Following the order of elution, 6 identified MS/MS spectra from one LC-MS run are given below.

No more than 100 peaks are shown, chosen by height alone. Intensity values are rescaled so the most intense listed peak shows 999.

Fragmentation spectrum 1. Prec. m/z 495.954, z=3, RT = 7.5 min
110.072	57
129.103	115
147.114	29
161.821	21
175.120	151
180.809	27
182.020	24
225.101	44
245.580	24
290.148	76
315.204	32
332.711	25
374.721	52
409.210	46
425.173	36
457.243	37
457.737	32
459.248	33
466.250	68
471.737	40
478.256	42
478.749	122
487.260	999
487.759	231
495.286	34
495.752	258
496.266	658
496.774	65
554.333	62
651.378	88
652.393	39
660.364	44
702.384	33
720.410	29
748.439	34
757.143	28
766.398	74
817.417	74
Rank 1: KPKPGETPPPAAPAK (90%)
Assigned peaks: {"129.103": "y1-H2O", "147.114": "y1", "315.204": "y3", "374.721": "y8^2", "554.333": "y6", "651.378": "y7", "720.410": "b7-H2O", "748.439": "y8"}

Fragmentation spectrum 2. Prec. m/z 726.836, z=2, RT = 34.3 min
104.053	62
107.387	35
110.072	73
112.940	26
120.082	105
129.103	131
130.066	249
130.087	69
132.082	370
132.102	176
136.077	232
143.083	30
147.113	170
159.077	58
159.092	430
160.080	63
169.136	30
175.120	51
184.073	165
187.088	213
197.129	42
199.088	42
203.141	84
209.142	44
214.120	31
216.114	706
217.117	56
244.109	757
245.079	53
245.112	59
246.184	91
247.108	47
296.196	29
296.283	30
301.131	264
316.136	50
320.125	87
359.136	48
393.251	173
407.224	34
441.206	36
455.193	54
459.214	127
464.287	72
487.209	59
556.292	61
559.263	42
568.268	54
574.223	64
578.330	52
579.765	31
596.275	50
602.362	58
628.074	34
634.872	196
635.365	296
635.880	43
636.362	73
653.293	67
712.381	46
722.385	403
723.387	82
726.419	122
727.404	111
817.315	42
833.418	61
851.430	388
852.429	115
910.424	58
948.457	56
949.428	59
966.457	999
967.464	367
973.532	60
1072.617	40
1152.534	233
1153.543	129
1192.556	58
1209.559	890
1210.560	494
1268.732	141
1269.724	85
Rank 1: GWGWDESGNAFVK (99%)
Assigned peaks: {"120.082": "imm. F", "129.103": "y1-H2O", "130.087": "y1-NH3", "147.113": "y1", "159.092": "imm. W", "216.114": "a2", "217.117": "a2 isotope", "244.109": "b2", "245.079": "int. DE", "245.112": "b2 isotope", "246.184": "y2", "301.131": "b3", "359.136": "int. GWD", "393.251": "y3", "459.214": "a4", "464.287": "y4", "487.209": "b4", "578.330": "y5", "596.275": "y11-H2O^2", "722.385": "y7", "723.387": "y7 isotope", "833.418": "y8-H2O", "851.430": "y8", "852.429": "y8 isotope", "948.457": "y9-H2O", "949.428": "y9-NH3", "966.457": "y9", "967.464": "y9 isotope", "1152.534": "y10", "1153.543": "y10 isotope", "1209.559": "y11", "1210.560": "y11 isotope"}
Another precursor seems to contribute: FGDYLASGVPVVSNAVGEIKR, charge 3, m/z 726.73; its peaks: y1 175.120, b3 320.125, y5 602.362, y10 1072.617, y12 1268.732

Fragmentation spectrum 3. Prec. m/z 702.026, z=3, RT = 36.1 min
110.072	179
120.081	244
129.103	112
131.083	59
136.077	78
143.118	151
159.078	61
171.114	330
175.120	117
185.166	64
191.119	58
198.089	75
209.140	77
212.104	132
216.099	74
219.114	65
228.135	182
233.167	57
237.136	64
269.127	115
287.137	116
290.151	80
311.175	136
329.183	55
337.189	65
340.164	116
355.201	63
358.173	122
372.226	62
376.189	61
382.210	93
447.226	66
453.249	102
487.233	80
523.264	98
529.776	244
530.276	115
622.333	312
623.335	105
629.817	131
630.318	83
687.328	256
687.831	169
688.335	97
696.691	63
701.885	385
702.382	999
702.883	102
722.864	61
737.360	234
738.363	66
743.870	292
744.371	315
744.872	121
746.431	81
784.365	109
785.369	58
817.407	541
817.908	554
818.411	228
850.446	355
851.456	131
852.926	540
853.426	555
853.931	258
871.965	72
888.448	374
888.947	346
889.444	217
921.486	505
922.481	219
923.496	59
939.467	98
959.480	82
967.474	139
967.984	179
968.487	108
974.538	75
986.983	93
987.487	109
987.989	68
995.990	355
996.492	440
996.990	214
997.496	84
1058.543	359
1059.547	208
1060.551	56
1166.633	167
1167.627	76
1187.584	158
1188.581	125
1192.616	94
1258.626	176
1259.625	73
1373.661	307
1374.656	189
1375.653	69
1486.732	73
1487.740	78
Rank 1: LGGTAAFIDAEHALDVNYAR (99%)
Assigned peaks: {"110.072": "imm. H", "120.081": "imm. F", "131.083": "int. GT-CO", "136.077": "imm. Y", "143.118": "a2", "159.078": "int. GT", "171.114": "b2", "175.120": "y1", "191.119": "int. AF-CO", "198.089": "int. GGT-H2O", "216.099": "int. GGT", "219.114": "int. AF", "228.135": "b3", "287.137": "int. GGTA", "290.151": "int. AAF", "311.175": "b4-H2O", "329.183": "b4", "376.189": "int. FID", "382.210": "b5-H2O", "447.226": "int. AFID", "453.249": "b6-H2O", "523.264": "y4", "529.776": "y9^2", "530.276": "y9^2 isotope", "622.333": "y5", "623.335": "y5 isotope", "629.817": "y11^2", "630.318": "y11^2 isotope", "687.328": "y12^2", "687.831": "y12^2 isotope", "688.335": "y12^2 2nd isotope", "737.360": "y6", "738.363": "y6 isotope", "743.870": "y13^2", "744.371": "y13^2 isotope", "744.872": "y13^2 2nd isotope", "817.407": "y14^2", "817.908": "y14^2 isotope", "818.411": "y14^2 2nd isotope", "850.446": "y7", "851.456": "y7 isotope", "852.926": "y15^2", "853.426": "y15^2 isotope", "853.931": "y15^2 2nd isotope", "888.448": "y16^2", "888.947": "y16^2 isotope", "889.444": "y16^2 2nd isotope", "921.486": "y8", "922.481": "y8 isotope", "967.474": "y18^2", "967.984": "y18^2 isotope", "968.487": "y18^2 2nd isotope", "986.983": "y19-H2O^2", "987.487": "y19-H2O^2 isotope", "987.989": "y19-H2O^2 2nd isotope", "995.990": "y19^2", "996.492": "y19^2 isotope", "996.990": "y19^2 2nd isotope", "997.496": "y19^2 3rd isotope", "1058.543": "y9", "1059.547": "y9 isotope", "1060.551": "y9 2nd isotope", "1187.584": "y10", "1188.581": "y10 isotope", "1258.626": "y11", "1259.625": "y11 isotope", "1373.661": "y12", "1374.656": "y12 isotope", "1375.653": "y12 2nd isotope", "1486.732": "y13", "1487.740": "y13 isotope"}

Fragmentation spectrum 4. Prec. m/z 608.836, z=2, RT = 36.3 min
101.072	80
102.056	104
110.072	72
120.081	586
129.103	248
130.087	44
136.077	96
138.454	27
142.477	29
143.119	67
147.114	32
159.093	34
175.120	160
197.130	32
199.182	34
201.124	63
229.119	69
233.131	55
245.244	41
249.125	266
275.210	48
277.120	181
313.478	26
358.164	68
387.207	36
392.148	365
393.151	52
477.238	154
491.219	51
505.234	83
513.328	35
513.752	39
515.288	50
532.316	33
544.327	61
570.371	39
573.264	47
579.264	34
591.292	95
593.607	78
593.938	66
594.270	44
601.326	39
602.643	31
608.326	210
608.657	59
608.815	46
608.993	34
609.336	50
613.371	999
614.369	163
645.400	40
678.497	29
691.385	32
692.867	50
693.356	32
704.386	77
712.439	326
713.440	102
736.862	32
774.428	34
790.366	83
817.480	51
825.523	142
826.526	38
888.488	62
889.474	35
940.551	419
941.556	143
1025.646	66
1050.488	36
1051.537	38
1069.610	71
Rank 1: FEDIVPILDR (99%)
Assigned peaks: {"102.056": "imm. E", "120.081": "imm. F", "175.120": "y1", "197.130": "int. VP", "201.124": "int. DI-CO", "229.119": "int. DI", "249.125": "a2", "277.120": "b2", "358.164": "int. EDI", "392.148": "b3", "393.151": "b3 isotope", "477.238": "a4", "505.234": "b4", "613.371": "y5", "614.369": "y5 isotope", "712.439": "y6", "713.440": "y6 isotope", "825.523": "y7", "826.526": "y7 isotope", "940.551": "y8", "941.556": "y8 isotope"}

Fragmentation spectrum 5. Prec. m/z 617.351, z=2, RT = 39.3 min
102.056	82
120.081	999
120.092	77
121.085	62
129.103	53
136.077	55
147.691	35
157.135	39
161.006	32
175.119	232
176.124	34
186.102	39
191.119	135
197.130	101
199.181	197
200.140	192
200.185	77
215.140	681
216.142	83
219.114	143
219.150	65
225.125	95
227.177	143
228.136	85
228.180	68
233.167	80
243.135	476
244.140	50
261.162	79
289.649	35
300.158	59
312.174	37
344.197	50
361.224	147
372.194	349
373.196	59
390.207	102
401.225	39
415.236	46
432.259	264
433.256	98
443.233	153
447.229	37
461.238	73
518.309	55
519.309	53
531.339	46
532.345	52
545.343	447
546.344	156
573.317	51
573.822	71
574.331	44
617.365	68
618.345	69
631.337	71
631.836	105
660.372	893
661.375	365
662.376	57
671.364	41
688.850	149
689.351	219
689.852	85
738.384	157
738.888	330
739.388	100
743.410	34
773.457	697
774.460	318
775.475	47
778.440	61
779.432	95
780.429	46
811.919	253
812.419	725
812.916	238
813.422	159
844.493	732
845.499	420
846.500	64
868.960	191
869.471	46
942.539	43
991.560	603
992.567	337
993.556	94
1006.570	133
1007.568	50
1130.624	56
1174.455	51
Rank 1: ELFALDIASVR (99%)
Assigned peaks: {"102.056": "a1", "120.081": "imm. F", "121.085": "imm. F isotope", "175.119": "y1", "176.124": "y1 isotope", "191.119": "int. FA-CO", "215.140": "a2", "216.142": "a2 isotope", "219.114": "int. FA", "225.125": "b2-H2O", "233.167": "int. LF-CO", "243.135": "b2", "244.140": "b2 isotope", "261.162": "int. LF", "300.158": "int. ALD", "344.197": "y3-NH3", "361.224": "y3", "372.194": "b3-H2O", "373.196": "b3-H2O isotope", "390.207": "b3", "415.236": "y4-NH3", "432.259": "y4", "443.233": "b4-H2O", "447.229": "int. FALD", "461.238": "b4", "545.343": "y5", "546.344": "y5 isotope", "574.331": "b5", "660.372": "y6", "661.375": "y6 isotope", "662.376": "y6 2nd isotope", "689.351": "b6", "773.457": "y7", "774.460": "y7 isotope", "844.493": "y8", "845.499": "y8 isotope", "846.500": "y8 2nd isotope", "991.560": "y9", "992.567": "y9 isotope"}

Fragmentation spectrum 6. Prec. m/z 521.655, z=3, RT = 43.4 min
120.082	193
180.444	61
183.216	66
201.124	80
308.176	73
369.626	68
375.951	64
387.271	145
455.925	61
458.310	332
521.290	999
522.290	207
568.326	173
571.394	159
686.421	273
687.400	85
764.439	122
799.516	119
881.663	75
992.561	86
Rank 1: FLGHLPVLDLAVLR (90%)
Assigned peaks: {"120.082": "imm. F", "387.271": "y3", "458.310": "y4", "568.326": "b5", "571.394": "y5", "686.421": "y6", "992.561": "b9"}

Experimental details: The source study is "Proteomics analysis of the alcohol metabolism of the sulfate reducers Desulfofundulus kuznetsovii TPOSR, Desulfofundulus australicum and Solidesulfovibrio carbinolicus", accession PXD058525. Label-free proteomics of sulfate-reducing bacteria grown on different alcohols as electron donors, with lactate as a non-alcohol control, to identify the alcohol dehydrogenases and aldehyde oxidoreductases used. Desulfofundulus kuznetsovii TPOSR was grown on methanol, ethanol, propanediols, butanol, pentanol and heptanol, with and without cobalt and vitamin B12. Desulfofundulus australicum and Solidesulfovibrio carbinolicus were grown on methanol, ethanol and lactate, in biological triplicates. Mid-exponential cells pelleted, sonicated, reduced (DTT), urea-denatured, acrylamide-alkylated, protein aggregation capture on magnetic beads, on-bead trypsin digestion, C8 cleanup; label-free nLC-MS/MS on Orbitrap Exploris 480. Sample conditions: material: cells; genotype: wild type; treatment: electron donor: methanol; dose: 20 mM; medium: sulfate basal medium with cobalt and vitamin B12; time: mid-exponential phase. Protein digestion was performed with trypsin. Acquisition: HCD on Orbitrap Exploris 480.